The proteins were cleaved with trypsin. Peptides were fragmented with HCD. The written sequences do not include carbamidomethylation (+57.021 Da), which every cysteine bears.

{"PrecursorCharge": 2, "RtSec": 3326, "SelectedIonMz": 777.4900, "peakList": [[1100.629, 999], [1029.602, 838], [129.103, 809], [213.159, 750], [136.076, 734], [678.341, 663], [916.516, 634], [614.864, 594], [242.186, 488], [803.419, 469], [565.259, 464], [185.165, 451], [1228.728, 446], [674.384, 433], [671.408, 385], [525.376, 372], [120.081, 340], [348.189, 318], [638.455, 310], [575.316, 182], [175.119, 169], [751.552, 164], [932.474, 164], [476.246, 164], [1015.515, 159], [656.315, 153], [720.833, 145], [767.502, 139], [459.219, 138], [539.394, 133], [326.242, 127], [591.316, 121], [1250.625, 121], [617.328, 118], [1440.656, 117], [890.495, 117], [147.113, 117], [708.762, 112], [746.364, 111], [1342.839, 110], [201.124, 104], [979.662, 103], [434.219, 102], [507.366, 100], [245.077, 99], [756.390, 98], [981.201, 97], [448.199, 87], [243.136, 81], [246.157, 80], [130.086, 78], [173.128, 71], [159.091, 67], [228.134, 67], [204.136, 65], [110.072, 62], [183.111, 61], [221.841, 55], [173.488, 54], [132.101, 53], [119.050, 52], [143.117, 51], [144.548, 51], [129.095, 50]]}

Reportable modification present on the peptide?
The answer is no.

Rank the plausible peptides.
LVIKALLEVVQSGGK
Posterior probability: 90%

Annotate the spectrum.
  129.10 y1-H2O
  130.09 y1-NH3
  147.11 y1
  185.17 a2
  204.14 y2
  213.16 b2
  228.13 VQ internal
  242.19 IK internal
  243.14 LE internal
  326.24 b3
  348.19 y4
  459.22 y5-NH3
  476.25 y5
  507.37 b5-H2O
  525.38 b5
  575.32 y6
  614.86 y12^2
  638.46 b6
  671.41 y13^2
  674.38 y7
  751.55 b7
  803.42 y8
  916.52 y9
  979.66 b9
  1029.60 y10
  1100.63 y11
  1228.73 y12

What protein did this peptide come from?
Proteasome subunit alpha type-7 (PSMA7, O14818), residues 190 to 204.

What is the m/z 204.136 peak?
Peak at m/z 204.136, assigned y2: the last 2 residues (GK), charge 1+.